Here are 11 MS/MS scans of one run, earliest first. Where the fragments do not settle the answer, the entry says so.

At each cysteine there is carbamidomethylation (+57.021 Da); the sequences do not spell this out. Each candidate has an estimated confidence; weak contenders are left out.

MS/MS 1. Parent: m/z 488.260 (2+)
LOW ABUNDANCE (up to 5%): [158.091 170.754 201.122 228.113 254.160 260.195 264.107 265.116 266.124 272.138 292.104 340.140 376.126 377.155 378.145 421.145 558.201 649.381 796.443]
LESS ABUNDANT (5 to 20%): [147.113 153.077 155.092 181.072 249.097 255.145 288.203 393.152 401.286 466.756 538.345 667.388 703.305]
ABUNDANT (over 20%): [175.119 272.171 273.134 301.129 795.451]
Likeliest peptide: no peptide assigned

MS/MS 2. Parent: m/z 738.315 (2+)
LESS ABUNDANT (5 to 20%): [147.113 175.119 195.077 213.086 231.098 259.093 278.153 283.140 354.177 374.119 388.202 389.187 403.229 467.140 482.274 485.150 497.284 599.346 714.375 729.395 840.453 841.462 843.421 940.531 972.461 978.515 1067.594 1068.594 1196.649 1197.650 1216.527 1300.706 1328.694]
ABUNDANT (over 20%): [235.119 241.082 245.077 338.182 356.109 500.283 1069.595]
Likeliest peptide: no peptide assigned

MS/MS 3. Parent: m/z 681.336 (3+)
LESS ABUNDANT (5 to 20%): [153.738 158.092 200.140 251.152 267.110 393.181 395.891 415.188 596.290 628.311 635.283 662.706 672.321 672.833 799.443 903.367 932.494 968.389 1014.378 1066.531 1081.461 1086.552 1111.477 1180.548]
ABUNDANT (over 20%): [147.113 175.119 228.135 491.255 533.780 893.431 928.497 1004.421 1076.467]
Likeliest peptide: no reliable match

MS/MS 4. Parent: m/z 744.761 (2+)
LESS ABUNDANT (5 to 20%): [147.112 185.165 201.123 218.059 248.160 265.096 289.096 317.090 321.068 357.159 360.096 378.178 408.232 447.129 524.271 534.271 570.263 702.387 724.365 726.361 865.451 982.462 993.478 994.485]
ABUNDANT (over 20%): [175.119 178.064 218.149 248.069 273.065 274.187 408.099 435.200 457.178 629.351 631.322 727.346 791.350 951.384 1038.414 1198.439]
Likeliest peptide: no peptide assigned

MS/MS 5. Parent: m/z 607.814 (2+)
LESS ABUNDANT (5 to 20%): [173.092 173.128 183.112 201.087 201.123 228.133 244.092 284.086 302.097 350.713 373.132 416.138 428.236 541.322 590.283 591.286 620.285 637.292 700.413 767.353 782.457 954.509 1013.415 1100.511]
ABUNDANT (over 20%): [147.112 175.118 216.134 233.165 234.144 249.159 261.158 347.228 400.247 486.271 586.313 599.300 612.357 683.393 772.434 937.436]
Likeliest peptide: none found

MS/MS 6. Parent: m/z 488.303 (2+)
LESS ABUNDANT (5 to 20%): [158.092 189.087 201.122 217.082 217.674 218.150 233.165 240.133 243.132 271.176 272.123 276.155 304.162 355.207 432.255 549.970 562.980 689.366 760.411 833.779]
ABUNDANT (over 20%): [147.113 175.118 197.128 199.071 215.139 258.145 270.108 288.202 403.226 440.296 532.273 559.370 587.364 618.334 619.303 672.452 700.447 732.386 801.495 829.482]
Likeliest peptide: RVAIFIEK [more likely than not, 65%]
Interpreted peaks: 587.364 b5 | 672.452 a6 | 147.113 y1 | 700.447 b6 | 440.296 b4 | 258.145 y2-H2O | 829.482 b7 | 559.370 a5 | 801.495 a7 | 276.155 y2

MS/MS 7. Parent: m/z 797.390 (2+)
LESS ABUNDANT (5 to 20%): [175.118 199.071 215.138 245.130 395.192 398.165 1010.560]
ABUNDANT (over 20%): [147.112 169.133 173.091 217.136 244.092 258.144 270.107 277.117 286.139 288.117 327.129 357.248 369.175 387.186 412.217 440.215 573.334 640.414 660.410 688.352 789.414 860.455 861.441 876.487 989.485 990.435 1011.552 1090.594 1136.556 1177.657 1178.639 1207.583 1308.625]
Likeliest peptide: unassigned

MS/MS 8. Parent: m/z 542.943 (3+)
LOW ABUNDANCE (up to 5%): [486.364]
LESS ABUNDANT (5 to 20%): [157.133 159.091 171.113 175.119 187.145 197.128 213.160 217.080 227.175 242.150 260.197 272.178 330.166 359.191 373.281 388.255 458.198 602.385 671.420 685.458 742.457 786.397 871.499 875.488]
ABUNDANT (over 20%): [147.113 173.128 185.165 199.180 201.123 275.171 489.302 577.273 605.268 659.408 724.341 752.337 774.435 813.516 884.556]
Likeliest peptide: not identified

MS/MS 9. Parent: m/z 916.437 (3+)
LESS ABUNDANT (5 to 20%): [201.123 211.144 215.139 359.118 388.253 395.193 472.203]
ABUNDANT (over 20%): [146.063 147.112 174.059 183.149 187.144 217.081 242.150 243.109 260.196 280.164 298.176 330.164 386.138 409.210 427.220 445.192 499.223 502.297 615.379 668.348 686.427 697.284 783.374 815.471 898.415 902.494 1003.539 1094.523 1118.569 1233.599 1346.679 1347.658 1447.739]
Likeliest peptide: unassigned

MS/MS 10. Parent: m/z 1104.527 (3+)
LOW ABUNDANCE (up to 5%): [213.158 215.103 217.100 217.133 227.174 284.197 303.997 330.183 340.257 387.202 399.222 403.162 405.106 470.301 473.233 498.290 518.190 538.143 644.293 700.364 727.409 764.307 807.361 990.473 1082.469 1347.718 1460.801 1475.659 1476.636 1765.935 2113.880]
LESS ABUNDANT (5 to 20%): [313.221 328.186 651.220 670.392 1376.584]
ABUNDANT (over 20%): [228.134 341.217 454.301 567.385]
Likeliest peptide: none found

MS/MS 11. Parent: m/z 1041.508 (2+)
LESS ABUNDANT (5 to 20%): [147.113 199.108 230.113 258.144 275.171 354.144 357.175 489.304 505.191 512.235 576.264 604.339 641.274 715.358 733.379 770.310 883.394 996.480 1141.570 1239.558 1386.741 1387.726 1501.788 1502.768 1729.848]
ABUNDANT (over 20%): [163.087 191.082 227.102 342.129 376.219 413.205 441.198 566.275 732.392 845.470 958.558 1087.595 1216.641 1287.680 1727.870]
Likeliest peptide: unassigned

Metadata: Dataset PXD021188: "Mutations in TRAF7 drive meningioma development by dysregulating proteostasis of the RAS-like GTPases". Taxon: Homo sapiens. Sample details: material: primary meningeal cells; extract: tryptic digest, total proteome. Proteins were proteolysed with trypsin. The measurements were made on Q Exactive HF.